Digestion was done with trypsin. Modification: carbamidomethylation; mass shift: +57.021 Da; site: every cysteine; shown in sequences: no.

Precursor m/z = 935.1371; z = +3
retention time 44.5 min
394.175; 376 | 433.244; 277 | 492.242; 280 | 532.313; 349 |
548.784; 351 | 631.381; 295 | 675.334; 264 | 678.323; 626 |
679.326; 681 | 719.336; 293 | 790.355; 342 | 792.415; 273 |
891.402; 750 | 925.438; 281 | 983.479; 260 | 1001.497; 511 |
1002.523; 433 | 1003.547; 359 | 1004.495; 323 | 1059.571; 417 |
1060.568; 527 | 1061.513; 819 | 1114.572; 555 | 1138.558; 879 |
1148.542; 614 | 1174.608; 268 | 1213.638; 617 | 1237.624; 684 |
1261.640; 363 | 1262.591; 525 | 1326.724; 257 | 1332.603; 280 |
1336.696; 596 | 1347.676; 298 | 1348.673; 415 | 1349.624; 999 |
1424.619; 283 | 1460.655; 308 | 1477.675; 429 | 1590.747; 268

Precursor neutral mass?
Mass (neutral) 2802.389 Da, computed as (m/z − 1.00728) × 3.

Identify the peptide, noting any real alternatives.
* DLGTQKEQTIVIQSNSGLTDEEIER, probability 99%

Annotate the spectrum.
  1349.624 y(12)
  1061.513 y(9)
  891.402 y(7)
  1213.638 b(11)
  1148.542 y(10)
  1114.572 b(10)
  1262.591 y(11)
  1001.497 b(9)
  1477.675 y(13)
  548.784 b(10)-H2O 2+
  790.355 y(6)
  1004.495 y(8)
  1460.655 y(13)-NH3
  492.242 b(9)-H2O 2+
  1332.603 y(12)-NH3
  1590.747 y(14)
  675.334 y(5)
  983.479 b(9)-H2O
  1326.724 b(12)

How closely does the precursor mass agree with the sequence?
Theoretical m/z = 935.1367, thus error = +0.4 ppm.

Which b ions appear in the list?
b9, b10, b11 and b12.

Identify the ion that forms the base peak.
Ion: y(12). m/z: 1349.624. Corresponds to the last 12 residues (SNSGLTDEEIER), charge 1+.